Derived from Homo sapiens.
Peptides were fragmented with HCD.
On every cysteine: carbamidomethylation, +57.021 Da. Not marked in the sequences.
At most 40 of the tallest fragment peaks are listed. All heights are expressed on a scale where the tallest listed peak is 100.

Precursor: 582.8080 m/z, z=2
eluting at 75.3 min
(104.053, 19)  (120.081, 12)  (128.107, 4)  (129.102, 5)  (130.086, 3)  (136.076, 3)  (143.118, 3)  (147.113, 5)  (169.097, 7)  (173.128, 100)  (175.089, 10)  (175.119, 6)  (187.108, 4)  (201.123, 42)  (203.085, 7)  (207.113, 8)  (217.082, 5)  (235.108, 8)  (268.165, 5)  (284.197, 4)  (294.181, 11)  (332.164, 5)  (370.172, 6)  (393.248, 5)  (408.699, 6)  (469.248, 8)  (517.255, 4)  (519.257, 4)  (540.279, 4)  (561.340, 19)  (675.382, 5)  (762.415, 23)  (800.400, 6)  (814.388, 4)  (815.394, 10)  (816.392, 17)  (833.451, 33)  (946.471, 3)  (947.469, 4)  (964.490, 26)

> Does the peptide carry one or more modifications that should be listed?
None to report.

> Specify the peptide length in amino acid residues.
11 residues.

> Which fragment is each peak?
y1 +K = 147.113, y2 +F = 294.181, y3 +V = 393.248, y5 +PA = 561.340, y6 +N = 675.382, y7 +S = 762.415, y8 +A = 833.451, y9 +M = 964.490, b2 +SL = 201.123, b3 +M = 332.164, y1-H2O = 129.102, y1-NH3 = 130.086, y9-NH3 = 947.469, a2 = 173.128, int(PA) = 169.097, int(MA-CO) = 175.089, int(MA) = 203.085, int(PAV) = 268.165, int(ASNP) = 370.172, Imm-M = 104.053, Imm-F = 120.081

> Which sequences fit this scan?
SLMASNPAVFK - very strong